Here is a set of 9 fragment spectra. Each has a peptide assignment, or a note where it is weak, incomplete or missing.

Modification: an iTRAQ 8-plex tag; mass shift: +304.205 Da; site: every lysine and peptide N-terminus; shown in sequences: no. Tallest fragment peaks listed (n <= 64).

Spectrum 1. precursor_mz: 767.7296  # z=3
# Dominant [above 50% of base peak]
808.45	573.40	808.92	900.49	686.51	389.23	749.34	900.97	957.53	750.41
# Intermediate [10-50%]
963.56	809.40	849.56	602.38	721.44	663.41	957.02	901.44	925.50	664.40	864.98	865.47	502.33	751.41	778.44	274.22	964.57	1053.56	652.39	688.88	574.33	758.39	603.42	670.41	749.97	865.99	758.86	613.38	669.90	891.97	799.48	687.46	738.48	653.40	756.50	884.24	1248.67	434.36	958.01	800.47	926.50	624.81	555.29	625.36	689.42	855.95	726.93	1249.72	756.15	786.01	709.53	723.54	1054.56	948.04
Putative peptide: ETSVGFQN(deam)GLNYIAIDVR
Confidence: strong
Fragment matches: 274.22 -> y2, 389.23 -> y3, 434.36 -> b1, 502.33 -> y4, 573.40 -> y5, 574.33 -> y5 isotope, 613.38 -> b9^2, 624.81 -> y11^2, 669.90 -> b10^2, 686.51 -> y6, 687.46 -> y6 isotope, 688.88 -> y12^2, 721.44 -> b4, 726.93 -> b11^2, 778.44 -> b5, 799.48 -> b12-H2O^2, 808.45 -> b12^2, 849.56 -> y7, 855.95 -> b13-H2O^2, 864.98 -> b13^2, 884.24 -> y16^2, 900.49 -> b14^2, 925.50 -> b6, 926.50 -> b6 isotope, 948.04 -> b15-H2O^2, 957.02 -> b15^2, 963.56 -> y8, 964.57 -> y8 isotope, 1053.56 -> b7, 1054.56 -> b7 isotope, 1248.67 -> y11, 1249.72 -> y11 isotope

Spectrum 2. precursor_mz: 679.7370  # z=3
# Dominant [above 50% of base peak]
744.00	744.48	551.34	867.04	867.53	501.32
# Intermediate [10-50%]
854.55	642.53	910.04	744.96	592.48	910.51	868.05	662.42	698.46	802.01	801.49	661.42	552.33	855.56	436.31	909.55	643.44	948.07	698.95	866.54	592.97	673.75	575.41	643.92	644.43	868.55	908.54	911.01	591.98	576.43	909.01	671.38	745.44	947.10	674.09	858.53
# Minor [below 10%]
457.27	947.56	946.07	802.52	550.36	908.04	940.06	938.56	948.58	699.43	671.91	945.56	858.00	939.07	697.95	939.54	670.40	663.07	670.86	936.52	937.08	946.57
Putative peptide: MN(deam)SIKPDLIQLR
Confidence: weak
Fragment matches: 436.31 -> b1, 551.34 -> b2, 552.33 -> b2 isotope, 592.48 -> b5^2, 642.53 -> y5, 643.44 -> y5 isotope, 643.92 -> y8^2, 674.09 -> parent-H2O^3, 698.46 -> b7^2, 744.00 -> y10^2, 801.49 -> y11^2, 854.55 -> y7, 855.56 -> y7 isotope

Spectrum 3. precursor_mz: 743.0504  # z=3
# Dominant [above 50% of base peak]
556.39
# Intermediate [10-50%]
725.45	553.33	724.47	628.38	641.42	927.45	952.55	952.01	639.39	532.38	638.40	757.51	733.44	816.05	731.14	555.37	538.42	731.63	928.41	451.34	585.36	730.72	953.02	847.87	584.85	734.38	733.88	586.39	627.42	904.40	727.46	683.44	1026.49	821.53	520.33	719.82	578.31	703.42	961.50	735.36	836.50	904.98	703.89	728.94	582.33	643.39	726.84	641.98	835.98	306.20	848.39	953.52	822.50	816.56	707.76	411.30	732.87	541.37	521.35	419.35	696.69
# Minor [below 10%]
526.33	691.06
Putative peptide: QVPQPSSASLDEYTLMR as its M+1 isotope
Confidence: strong
Fragment matches: 306.20 -> y2, 419.35 -> y3, 520.33 -> y4, 532.38 -> b2, 641.42 -> b10-H2O^2, 643.39 -> y11^2, 683.44 -> y5, 757.51 -> b4, 836.50 -> b5-H2O, 847.87 -> y15^2, 904.40 -> b14^2, 927.45 -> y7, 928.41 -> y7 isotope, 952.01 -> b15-H2O^2, 1026.49 -> b16^2

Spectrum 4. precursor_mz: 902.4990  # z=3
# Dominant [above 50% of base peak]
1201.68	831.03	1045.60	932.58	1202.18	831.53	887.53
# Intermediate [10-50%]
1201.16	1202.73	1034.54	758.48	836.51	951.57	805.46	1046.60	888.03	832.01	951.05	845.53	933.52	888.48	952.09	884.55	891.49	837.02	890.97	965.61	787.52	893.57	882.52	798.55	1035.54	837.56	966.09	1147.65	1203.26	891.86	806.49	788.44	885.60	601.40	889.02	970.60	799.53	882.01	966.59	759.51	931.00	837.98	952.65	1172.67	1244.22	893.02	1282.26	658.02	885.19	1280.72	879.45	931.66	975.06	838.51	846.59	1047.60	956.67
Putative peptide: QAALAGNDRNINVLN(deam)ADAQK
Confidence: very weak
Other candidates: QAALAGNDRNINVLNADAQ(deam)K, very weak
These differ only in where the modification sits.
Fragment matches for the first candidate: 601.40 -> b9^2, 758.48 -> y19^3, 798.55 -> b6-H2O, 831.03 -> y12^2, 836.51 -> y5, 951.57 -> y6, 1045.60 -> b8, 1046.60 -> b8 isotope, 1201.68 -> b9

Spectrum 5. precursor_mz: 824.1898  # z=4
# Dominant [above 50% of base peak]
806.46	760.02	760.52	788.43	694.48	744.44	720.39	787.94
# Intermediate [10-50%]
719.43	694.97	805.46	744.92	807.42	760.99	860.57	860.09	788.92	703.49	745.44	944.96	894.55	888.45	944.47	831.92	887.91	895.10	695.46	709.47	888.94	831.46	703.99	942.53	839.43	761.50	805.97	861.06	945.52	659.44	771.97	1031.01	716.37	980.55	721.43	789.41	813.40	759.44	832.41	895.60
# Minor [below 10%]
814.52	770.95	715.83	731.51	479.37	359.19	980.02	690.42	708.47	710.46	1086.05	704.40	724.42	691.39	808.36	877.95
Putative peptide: DLVVLLFETALLSSGFSLEDPQTHSNR as its M+1 isotope
Confidence: strong
Fragment matches: 359.19 -> y3-NH3, 731.51 -> b4, 744.44 -> y13^2, 787.94 -> y14^2, 831.46 -> y15^2, 839.43 -> y7, 860.09 -> b13^2, 887.91 -> y16^2 or y24^3, 944.47 -> y17^2, 980.02 -> y18^2

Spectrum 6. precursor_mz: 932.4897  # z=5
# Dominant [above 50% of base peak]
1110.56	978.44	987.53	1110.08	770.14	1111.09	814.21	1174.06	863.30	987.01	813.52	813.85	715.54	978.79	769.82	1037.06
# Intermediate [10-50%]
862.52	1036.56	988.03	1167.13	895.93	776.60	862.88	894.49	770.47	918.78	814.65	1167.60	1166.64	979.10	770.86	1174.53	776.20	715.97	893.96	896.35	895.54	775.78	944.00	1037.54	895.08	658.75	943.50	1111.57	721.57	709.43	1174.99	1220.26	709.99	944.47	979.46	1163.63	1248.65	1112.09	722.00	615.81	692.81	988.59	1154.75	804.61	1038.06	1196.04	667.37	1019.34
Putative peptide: KYPLHQLLQDETSYIFVSVTQEAEREEFFDETR as its M+2 isotope
Confidence: strong
Other candidates: KYPLHQ(deam)LLQDETSYIFVSVTQEAEREEFFDETR as its M+1 isotope, very weak; KYPLHQLLQ(deam)DETSYIFVSVTQEAEREEFFDETR as its M+1 isotope, very weak
A deamidated peptide is hard to tell from a heavier isotope of the unmodified one.
Fragment matches for the first candidate: 667.37 -> y5, 709.43 -> a1, 814.21 -> y6, 893.96 -> y14^2, 943.50 -> y7 or y15^2, 987.01 -> y16^2, 1019.34 -> y25^3, 1036.56 -> y17^2, 1110.08 -> y18^2, 1110.56 -> b4, 1166.64 -> y19^2

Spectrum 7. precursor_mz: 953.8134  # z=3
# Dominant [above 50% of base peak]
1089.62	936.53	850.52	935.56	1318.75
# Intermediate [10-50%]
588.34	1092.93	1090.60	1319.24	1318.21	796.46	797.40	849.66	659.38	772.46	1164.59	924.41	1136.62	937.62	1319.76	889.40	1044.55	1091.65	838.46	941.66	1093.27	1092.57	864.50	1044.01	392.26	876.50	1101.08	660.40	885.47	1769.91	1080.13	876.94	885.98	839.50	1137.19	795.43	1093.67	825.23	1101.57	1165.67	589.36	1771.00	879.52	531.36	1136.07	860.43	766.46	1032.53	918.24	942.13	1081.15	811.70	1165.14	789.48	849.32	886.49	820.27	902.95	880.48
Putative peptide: SPGEYVNIEFGSGQPGYLAGPATSR as its M+1 isotope
Confidence: weak
Other candidates: SPGEYVN(deam)IEFGSGQPGYLAGPATSR, very weak; SPGEYVNIEFGSGQ(deam)PGYLAGPATSR, very weak
Fragment matches for the first candidate: 392.26 -> b1, 531.36 -> y5, 588.34 -> y6, 589.36 -> y6 isotope, 659.38 -> y7, 772.46 -> y8, 838.46 -> b5, 876.50 -> b14-H2O^2, 885.47 -> b14^2, 935.56 -> y9, 1044.01 -> b17^2, 1089.62 -> y11, 1090.60 -> y11 isotope, 1092.93 -> y21^2, 1136.07 -> b19^2, 1164.59 -> b20^2 or b8, 1769.91 -> b14, 1771.00 -> b14 isotope

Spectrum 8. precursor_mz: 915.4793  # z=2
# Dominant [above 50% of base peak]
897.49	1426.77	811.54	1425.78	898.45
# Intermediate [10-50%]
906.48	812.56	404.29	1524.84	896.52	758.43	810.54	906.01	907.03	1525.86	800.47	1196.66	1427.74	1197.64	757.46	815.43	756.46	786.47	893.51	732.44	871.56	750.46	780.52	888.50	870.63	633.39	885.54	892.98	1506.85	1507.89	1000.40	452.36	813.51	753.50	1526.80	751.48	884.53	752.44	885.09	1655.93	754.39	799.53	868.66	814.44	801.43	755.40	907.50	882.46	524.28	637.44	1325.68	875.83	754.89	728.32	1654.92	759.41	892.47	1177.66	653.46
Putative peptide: VTQGTTSVVQ(deam)SFN(deam)R
Confidence: weak
Other candidates: VTQGTTSVVQSFN(deam)R as its M+1 isotope, very weak
Fragment matches for the first candidate: 404.29 -> b1, 524.28 -> y4, 633.39 -> b3, 653.46 -> y5, 892.47 -> b6, 906.48 -> parent-H2O^2, 1177.66 -> b9, 1325.68 -> y12, 1426.77 -> y13, 1427.74 -> y13 isotope, 1655.93 -> b13

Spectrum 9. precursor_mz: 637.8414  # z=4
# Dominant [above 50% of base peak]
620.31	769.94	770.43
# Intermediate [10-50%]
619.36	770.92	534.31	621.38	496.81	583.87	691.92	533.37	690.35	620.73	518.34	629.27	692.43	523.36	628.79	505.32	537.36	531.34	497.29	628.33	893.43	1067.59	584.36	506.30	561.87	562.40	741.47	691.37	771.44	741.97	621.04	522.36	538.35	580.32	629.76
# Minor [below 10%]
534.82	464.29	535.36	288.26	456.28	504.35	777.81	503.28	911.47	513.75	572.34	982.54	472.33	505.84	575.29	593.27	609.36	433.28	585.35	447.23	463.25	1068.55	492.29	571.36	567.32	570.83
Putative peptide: AFGEDSVGVIFKN(deam)GDDLR
Confidence: very strong
Fragment matches: 288.26 -> y2, 505.32 -> b2-H2O, 505.84 -> b7^2, 518.34 -> y4, 523.36 -> b2, 534.31 -> b8^2, 561.87 -> y7^2, 575.29 -> y5, 580.32 -> b3, 583.87 -> b9^2, 690.35 -> y6, 691.92 -> y9^2, 741.47 -> y10^2, 769.94 -> y11^2, 893.43 -> b6-H2O, 911.47 -> b6, 1067.59 -> b8, 1068.55 -> b8 isotope

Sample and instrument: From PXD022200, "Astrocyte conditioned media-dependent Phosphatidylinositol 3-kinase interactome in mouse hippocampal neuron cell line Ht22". Sample origin: Mus musculus. The study asks which proteins bind neuronal PI3K in response to astrocyte-secreted signals. Light formalin crosslinking, p85 PI3K immunoprecipitation, urea denaturation, TCEP/4-vinylpyridine, trypsin digest, iTRAQ 8plex, pooled; C18 pH 2 cleanup plus high-pH RP fractions; 260-min nano-LC C18, Orbitrap Fusion SPS-MS3 reporter quantification. Protease used: trypsin. The peptide ions were fragmented by CID; the mass spectrometer was Orbitrap Fusion. The fragment scans are low resolution (about ±0.5 m/z).